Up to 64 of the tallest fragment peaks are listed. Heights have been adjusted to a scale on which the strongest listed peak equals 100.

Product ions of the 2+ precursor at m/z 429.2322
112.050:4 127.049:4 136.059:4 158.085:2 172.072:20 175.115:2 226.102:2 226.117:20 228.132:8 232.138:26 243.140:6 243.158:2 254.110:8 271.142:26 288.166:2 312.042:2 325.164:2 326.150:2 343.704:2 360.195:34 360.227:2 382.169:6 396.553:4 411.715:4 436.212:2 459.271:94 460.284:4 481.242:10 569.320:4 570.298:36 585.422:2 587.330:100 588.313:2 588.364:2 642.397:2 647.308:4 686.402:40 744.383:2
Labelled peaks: 232.138 is y2+ +GR, 360.195 is y3+ +Q, 459.271 is y4+ +V, 587.330 is y5+ +Q, 686.402 is y6+ +V, 343.704 is y6++, 172.072 is b2+ +GN, 271.142 is b3+ +V, 570.298 is y5-NH3+, 254.110 is b3-NH3+, 382.169 is b4-NH3+, 481.242 is b5-NH3+, 243.140 is a3+
Assignment: GNVQVQGR
Estimated confidence: very strong
Modified residues: none
Theoretical neutral mass: 856.4515 Da
Mass error: -1.9 ppm
Share of listed intensity explained: 82%
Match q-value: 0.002
Protein's organism: Chlamydomonas reinhardtii
Order taken from the database: G1-N2, G7-R8

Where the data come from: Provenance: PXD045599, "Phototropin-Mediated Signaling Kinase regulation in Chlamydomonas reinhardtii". Sample source (organism): Chlamydomonas reinhardtii. Digestion protease: trypsin. Note that the instrument was TripleTOF 5600.